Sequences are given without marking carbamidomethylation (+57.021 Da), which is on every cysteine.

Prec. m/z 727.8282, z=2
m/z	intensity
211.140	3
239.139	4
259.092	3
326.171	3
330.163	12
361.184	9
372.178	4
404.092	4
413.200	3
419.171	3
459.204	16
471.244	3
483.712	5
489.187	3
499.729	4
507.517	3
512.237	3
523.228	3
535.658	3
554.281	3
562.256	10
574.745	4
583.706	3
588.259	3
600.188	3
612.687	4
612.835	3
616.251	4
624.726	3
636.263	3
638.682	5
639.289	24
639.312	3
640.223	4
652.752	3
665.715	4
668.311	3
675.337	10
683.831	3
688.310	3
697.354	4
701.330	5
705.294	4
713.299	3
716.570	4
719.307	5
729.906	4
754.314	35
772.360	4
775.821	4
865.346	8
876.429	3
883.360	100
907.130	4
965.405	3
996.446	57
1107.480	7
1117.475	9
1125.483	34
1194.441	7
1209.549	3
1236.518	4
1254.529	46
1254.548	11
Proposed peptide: TVEEIEDFMADR, probability 99%
Modifications: none | Theoretical neutral mass: 1453.6395 Da | Precursor error: +1.6 ppm | Intensity explained: 66% | Bond coverage: 7 of 11 | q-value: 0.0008 | Measured neutral mass: 1453.642 Da | Order taken from the database: T1-V2, F8-M9, A10-R12
Annotation: 259.09 int. EE, 330.16 b(3), 361.18 y(3), 372.18 int. EEI, 459.20 b(4), 471.24 int. VEEI, 554.28 b(5)-H2O, 639.29 y(5), 701.33 b(6), 719.31 prec-NH3++, 754.31 y(6), 865.35 y(7)-H2O, 883.36 y(7), 996.45 y(8), 1107.48 y(9)-H2O, 1125.48 y(9), 1236.52 y(10)-H2O, 1254.53 y(10)

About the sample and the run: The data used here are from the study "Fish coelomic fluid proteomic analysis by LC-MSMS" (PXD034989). The protease here was trypsin. Instrument | timsTOF Pro.